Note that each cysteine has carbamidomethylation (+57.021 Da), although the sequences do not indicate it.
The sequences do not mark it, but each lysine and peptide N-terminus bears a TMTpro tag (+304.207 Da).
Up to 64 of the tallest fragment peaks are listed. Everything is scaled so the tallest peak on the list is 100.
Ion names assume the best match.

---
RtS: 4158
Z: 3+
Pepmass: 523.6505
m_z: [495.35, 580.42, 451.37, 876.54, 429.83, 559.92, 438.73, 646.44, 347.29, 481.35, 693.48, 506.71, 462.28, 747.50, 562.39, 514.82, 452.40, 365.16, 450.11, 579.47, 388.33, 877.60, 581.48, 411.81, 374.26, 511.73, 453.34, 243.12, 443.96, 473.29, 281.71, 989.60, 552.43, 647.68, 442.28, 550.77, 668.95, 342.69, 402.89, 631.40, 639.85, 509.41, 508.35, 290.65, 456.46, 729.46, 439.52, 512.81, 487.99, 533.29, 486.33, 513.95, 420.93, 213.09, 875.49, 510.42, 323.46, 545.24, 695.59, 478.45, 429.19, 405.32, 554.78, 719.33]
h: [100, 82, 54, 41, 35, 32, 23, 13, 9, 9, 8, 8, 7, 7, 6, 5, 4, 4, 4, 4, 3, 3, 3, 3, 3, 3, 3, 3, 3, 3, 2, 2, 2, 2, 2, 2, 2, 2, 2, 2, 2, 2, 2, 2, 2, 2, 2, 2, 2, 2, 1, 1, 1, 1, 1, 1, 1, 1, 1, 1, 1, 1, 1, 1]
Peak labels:
| m/z | ion |
|---|---|
| 495.35 | b6²⁺ |
| 580.42 | y2 |
| 451.37 | y1 |
| 876.54 | b5 |
| 429.83 | b5-H2O²⁺ |
| 559.92 | b7²⁺ |
| 438.73 | b5²⁺ |
| 646.44 | b3 |
| 347.29 | y3²⁺ |
| 693.48 | y3 |
| 462.28 | y5²⁺ |
| 747.50 | b4 |
| 562.39 | y2-H2O |
| 452.40 | y1 isotope |
| 877.60 | b5 isotope |
| 581.48 | y2 isotope |
| 411.81 | y4²⁺ |
| 374.26 | b4²⁺ |
| 989.60 | b6 |
Candidate: EVITEIEK
ID confidence: high
Not ruled out: EVLTELEK, very low
Mass alone cannot separate the I and L versions.
PTMs: only the fixed ones
Formula: C58[13C]14H123N11[15N]4O22
Mass error: -1.4 ppm
Share of listed intensity explained: 81%
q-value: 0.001
Neutral mass: 1567.930 Da
Order not fixed by the main ion series: E1-I3

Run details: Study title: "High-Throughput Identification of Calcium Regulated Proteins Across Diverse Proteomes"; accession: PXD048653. Origin (species): Homo sapiens. Proteolytic enzyme: trypsin. Spectra were acquired by CID fragmentation; the instrument was Orbitrap Eclipse. MS2 resolution: low (0.5 m/z tolerance).